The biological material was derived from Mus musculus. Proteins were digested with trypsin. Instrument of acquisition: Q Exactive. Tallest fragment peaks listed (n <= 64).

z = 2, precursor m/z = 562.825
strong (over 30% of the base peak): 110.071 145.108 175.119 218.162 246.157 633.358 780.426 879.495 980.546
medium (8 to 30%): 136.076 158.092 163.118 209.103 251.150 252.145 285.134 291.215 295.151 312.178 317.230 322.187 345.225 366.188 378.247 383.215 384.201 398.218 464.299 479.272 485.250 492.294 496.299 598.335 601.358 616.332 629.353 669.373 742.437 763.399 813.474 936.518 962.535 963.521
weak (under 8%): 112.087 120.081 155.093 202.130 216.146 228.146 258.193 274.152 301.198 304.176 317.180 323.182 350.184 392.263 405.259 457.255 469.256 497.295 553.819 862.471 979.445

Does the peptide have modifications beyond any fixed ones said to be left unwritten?
Yes, namely an iTRAQ 4-plex tag on the N-terminus.

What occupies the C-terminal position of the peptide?
The residue is arginine (R).

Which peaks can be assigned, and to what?
y1 = 175.119, y2 = 312.178, y3 = 383.215, y4 = 496.299, y5 = 633.358, y5++ = 317.180, y6 = 780.426, y7 = 879.495, b1 = 246.157, b2 = 345.225, b3 = 492.294, b4 = 629.353, b5 = 742.437, b6 = 813.474, y1-NH3 = 158.092, y2-NH3 = 295.151, y3-NH3 = 366.188, y4-NH3 = 479.272, y5-NH3 = 616.332, y6-NH3 = 763.399, y7-NH3 = 862.471, a1 = 218.162, a2 = 317.230, a3 = 464.299, a4 = 601.358, prec-H2O++ = 553.819, int. AH = 209.103, int. HL = 251.150, int. FH = 285.134, int. HLA = 322.187, int. VFH = 384.201, int. FHL = 398.218, int. FHLA = 469.256, immonium H = 110.071, immonium R-NH3 = 112.087, immonium F = 120.081, cleaved tag = 145.108

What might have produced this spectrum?
- [iTRAQ4plex]-TVFHLAHR	very high, 99%